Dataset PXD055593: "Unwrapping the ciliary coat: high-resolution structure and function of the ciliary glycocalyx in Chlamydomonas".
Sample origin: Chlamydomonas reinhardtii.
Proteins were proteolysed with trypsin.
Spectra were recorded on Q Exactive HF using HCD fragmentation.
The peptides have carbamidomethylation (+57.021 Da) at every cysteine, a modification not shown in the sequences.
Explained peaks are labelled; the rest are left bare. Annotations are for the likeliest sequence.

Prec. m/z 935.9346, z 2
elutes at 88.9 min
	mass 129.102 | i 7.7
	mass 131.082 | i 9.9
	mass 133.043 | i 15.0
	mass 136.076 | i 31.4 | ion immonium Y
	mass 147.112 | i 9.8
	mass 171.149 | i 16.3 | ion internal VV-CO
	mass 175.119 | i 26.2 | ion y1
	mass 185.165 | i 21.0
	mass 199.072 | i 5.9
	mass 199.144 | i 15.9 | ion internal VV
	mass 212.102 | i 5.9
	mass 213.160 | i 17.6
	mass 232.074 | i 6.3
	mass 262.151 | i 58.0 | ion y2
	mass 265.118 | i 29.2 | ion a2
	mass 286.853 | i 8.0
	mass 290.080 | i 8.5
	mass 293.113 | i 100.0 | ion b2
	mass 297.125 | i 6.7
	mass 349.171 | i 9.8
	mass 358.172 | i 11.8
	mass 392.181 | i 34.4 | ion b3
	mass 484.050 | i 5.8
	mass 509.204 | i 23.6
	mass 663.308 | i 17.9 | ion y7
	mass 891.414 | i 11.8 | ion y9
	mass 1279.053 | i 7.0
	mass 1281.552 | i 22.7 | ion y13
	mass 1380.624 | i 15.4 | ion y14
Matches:
1. YEVVVSTSDVEGAGTDSR (prob. 90%)
PTMs: none
Monoisotopic mass: 1869.8592 Da
Error: -2.4 ppm
Cleavages seen: 8 of 17
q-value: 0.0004
Organism: Chlamydomonas reinhardtii
Measured neutral mass: 1869.855 Da